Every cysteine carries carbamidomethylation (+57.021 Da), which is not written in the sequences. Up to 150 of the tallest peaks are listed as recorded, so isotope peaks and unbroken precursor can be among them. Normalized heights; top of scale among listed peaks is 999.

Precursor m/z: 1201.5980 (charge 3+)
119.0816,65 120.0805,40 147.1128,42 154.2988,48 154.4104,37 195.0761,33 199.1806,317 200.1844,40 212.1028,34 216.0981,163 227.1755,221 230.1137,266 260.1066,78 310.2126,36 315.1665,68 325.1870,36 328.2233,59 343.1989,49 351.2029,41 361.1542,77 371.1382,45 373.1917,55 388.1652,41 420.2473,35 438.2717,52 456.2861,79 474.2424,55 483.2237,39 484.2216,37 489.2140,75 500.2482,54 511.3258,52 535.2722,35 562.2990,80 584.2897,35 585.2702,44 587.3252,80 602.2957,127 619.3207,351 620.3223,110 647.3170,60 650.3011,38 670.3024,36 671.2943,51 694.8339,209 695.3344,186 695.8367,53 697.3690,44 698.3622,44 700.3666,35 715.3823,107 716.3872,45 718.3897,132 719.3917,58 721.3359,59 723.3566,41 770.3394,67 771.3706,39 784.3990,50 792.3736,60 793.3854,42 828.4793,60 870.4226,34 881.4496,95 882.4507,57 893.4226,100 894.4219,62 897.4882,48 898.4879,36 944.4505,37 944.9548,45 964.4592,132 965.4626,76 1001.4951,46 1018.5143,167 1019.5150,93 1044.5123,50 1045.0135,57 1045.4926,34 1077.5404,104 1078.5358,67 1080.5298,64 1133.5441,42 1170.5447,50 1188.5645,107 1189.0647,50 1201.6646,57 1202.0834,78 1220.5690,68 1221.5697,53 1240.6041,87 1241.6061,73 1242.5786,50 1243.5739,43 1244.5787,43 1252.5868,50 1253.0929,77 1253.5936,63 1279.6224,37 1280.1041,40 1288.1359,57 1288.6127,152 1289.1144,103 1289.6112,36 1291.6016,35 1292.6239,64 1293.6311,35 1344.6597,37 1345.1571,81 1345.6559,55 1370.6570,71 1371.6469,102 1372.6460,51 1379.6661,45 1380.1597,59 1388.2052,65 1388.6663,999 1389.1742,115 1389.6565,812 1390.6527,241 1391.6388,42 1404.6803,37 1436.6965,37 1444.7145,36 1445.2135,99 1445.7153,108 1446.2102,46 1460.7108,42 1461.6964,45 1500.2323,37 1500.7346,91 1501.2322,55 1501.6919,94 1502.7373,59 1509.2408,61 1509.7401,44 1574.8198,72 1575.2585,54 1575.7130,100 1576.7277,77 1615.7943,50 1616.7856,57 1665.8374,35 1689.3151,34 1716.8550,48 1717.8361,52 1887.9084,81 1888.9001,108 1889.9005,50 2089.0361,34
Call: LITQMQLSLAESEASLGNTNIPASDHYVGPNGFK 99%
PTMs: none
Calculated monoisotopic mass: 3601.7723 Da
Mass error: -0.0 ppm
Share of listed intensity explained: 55%
Backbone bonds with an ion: 23 of 33
Protein: Laminin subunit gamma-2 (LAMC2, Q13753)
Protein positions: 722-755
Observed mass: 3601.772 Da
What each peak is:
mz,ion
1388.6663,y13
619.3207,y6
199.1806,a2
230.1137,internal TQ
227.1755,b2
694.8339,y13++
695.3344,y13++ M+1
1018.5143,y9
216.0981,internal NT
718.3897,y7
602.2957,y6-NH3
620.3223,y6 M+1
1888.9001,y18 M+1
715.3823,b6
1371.6469,y13-NH3
881.4496,y8
1019.5150,y9 M+1
1500.7346,y29-NH3++ M+1
1887.9084,y18
1345.1571,y26++ M+1
587.3252,b5
562.2990,y5
456.2861,b4
260.1066,internal QM
361.1542,internal TQM
1253.0929,y24++ M+1
489.2140,internal TQMQ
1370.6570,y13-H2O
1220.5690,y11
1253.5936,y24++ M+2
828.4793,b7
328.2233,b3
1380.1597,y27-NH3++ M+1
719.3917,y7 M+1
1045.0135,y20++ M+1
1616.7856,y15 M+1
882.4507,y8 M+1
474.2424,internal ITQM
1345.6559,y26++ M+2
1501.2322,y29-NH3++ M+2
373.1917,internal MQL
1221.5697,y11 M+1
695.8367,y13++ M+2
438.2717,b4-H2O
1372.6460,y13-NH3 M+1
1889.9005,y18 M+2
1044.5123,y20++
1615.7943,y15
1252.5868,y24++
343.1989,internal ITQ
897.4882,b8-H2O
1716.8550,y16
1001.4951,y9-NH3
944.9548,y18++ M+1
716.3872,b6 M+1
1379.6661,y27-NH3++
698.3622,b6-NH3
697.3690,b6-H2O
147.1128,y1
1133.5441,y10
388.1652,internal QMQ
351.2029,y3
200.1844,a2 M+1
120.0805,immonium F
1344.6597,y26++
944.4505,y18++
1500.2323,y29-NH3++
898.4879,b8-H2O M+1
310.2126,b3-H2O
325.1870,internal NIP
1291.6016,y12
212.1028,internal PN

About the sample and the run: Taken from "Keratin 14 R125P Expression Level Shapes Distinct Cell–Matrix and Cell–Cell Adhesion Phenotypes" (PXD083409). The sample was taken from Homo sapiens. Cells grown 72 h, crosslinked with DTBP, lysed in RIPA, cell bodies washed off, adhesion complexes scraped, acetone-precipitated, in-gel trypsin digested; nanoLC-MS/MS (UltiMate 3000, Q Exactive HF, 60 min gradient), Mascot/Scaffold spectral counting. The sample: material: integrin adhesion complexes from keratinocytes; time: 72 h culture; extract: DTBP-crosslinked integrin adhesion complex isolation, in-gel trypsin digestion. Proteins were subjected to digestion with trypsin. What were the spectra measured on? Q Exactive HF.